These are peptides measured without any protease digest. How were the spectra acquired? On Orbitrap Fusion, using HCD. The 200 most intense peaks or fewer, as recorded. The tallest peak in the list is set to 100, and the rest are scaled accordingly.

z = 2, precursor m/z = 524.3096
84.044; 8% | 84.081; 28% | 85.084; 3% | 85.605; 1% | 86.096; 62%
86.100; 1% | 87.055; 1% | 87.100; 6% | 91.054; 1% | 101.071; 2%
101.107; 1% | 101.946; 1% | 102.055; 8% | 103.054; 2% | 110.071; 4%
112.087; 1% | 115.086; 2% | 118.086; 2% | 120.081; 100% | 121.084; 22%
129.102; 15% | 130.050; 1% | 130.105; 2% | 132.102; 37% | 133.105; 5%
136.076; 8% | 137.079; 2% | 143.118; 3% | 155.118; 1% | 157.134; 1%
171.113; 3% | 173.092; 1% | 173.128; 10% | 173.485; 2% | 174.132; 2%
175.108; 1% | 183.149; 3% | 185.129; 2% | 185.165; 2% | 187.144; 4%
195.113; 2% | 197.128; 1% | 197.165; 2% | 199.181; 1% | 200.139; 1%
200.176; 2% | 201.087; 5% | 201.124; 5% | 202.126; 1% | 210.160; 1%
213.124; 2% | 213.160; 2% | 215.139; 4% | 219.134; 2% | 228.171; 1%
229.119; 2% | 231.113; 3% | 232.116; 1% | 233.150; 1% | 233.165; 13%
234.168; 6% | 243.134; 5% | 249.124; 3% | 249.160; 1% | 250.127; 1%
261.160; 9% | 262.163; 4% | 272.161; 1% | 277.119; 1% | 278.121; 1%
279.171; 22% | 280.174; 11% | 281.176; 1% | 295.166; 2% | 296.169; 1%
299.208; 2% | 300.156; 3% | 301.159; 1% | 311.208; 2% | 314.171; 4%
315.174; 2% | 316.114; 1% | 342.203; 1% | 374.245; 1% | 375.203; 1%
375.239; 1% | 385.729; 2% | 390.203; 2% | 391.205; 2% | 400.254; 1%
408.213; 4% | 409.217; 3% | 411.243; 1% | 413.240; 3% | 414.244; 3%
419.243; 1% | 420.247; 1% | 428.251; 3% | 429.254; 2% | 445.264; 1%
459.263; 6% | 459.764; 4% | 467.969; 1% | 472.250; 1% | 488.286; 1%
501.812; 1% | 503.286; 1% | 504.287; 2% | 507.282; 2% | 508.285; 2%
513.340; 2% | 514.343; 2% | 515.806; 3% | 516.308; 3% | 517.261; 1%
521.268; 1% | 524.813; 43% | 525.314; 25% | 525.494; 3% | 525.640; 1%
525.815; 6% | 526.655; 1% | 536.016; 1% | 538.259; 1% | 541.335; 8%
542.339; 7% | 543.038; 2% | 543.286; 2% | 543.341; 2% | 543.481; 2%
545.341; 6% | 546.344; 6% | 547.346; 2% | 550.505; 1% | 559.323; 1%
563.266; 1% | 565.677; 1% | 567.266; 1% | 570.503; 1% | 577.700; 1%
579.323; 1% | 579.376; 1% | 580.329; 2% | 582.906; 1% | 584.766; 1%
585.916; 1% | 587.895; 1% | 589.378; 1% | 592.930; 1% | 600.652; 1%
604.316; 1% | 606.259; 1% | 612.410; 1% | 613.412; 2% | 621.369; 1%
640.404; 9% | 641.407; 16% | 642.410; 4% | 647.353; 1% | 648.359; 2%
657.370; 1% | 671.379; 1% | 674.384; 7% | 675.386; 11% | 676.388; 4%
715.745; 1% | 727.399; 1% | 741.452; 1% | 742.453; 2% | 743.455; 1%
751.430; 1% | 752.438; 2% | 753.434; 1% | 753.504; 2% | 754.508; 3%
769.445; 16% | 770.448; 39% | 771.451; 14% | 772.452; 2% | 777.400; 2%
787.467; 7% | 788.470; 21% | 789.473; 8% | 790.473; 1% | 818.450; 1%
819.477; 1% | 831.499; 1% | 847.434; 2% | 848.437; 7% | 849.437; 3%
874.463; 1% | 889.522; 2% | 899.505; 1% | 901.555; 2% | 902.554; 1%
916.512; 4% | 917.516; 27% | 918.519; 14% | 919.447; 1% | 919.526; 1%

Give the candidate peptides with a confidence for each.
KVAELVEFL (99%)

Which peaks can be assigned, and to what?
120.081: imm F
86.096: imm L/I
132.102: y1
84.081: imm K-NH3
279.171: y2
121.084: imm F isotope
769.445: b7
640.404: b6
102.055: imm E
84.044: imm E-H2O
541.335: b5
87.100: imm L/I isotope
133.105: y1 isotope
201.124: int(VE-CO)
201.087: int(AE)
243.134: int(EL)
408.213: y3
314.171: int(AEL)
916.512: b8
215.139: int(EL-CO)
249.124: int(EF-CO)
413.240: int(VAEL)
428.251: b4
171.113: int(VA)
85.084: imm K-NH3 isotope
143.118: int(VA-CO)
300.156: int(VAE)
513.340: a5
229.119: int(VE)
213.160: int(LV)
200.176: a2
185.165: int(LV-CO)
390.203: y3-H2O
299.208: b3
315.174: int(AEL) isotope
507.282: y4
741.452: a7
173.092: int(AE-CO)
277.119: int(EF)
342.203: int(ELV)
612.410: a6
250.127: int(EF-CO) isotope
210.160: b2-H2O
228.171: b2
301.159: int(VAE) isotope
751.430: b7-H2O
202.126: int(VE-CO) isotope
400.254: a4
101.107: a1
Likely co-fragmented peptide: FLLEGIRSL (2+, m/z 524.31): y2 219.134, b2 261.160, b3 374.245, b4 503.286, y5 545.341, y6 674.384, y7 787.467